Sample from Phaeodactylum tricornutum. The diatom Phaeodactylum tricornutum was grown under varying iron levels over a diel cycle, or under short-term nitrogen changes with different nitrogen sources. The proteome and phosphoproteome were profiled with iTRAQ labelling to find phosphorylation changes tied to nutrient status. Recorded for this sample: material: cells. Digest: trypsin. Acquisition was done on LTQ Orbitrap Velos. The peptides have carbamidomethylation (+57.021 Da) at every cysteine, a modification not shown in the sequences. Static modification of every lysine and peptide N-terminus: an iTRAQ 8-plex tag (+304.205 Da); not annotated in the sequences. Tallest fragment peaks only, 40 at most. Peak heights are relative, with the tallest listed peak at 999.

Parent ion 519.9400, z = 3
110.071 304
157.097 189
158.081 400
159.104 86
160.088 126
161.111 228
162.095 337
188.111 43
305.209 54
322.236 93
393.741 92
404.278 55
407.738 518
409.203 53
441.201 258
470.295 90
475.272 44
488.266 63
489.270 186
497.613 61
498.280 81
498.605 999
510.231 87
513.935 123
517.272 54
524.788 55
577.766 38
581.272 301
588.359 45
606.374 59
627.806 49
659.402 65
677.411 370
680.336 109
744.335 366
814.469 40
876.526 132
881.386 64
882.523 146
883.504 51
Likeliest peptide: VTTAHYASM[Oxidation]TR, probability 99%
Mods: oxidation on M9
Formula: C59[13C]7H108N19[15N]O21S
Monoisotopic mass: 1556.7924 Da
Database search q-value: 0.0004
Protein match: Uncharacterized protein (PTTT1_LOCUS27118, A0A8J9S8M8)
Observed mass: 1556.798 Da
Peak annotations: 498.605 [prec-CH4SO^3] | 407.738 [b5^2] | 677.411 [b4] | 744.335 [y6] | 110.071 [imm H] | 581.272 [y5] | 441.201 [y7^2] | 489.270 [b6^2] | 513.935 [prec-H2O^3] | 680.336 [y6-CH4SO] | 510.231 [y4] | 659.402 [b4-H2O] | 881.386 [y7] | 606.374 [b3] | 524.788 [b7^2] | 404.278 [b1] | 305.209 [cleaved tag] | 517.272 [y5-CH4SO] | 409.203 [y7-CH4SO^2] | 588.359 [b3-H2O] | 814.469 [b5] | 577.766 [y10^2]